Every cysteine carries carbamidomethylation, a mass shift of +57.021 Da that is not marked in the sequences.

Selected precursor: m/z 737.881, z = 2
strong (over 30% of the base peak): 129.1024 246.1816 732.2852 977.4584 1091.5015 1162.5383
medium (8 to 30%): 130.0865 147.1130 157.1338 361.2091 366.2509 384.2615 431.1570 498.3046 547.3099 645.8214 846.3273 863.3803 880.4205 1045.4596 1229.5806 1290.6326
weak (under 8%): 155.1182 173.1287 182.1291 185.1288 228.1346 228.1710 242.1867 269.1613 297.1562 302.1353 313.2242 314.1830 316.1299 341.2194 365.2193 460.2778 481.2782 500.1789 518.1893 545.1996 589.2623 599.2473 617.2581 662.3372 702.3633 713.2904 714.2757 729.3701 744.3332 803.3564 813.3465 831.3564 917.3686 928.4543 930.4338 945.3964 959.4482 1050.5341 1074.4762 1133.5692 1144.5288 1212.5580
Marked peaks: no assignments
Top candidate: no confident match

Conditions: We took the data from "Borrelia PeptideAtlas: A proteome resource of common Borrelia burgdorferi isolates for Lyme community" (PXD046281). Organism(s): Borreliella burgdorferi. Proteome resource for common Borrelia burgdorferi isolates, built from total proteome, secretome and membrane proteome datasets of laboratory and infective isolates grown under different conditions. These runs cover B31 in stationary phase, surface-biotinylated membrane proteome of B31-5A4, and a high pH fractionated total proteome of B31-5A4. Sample conditions: run type: fraction series; strain: B31-5A4; extract: total proteome, high pH reversed-phase fractionation; fraction: fraction 3.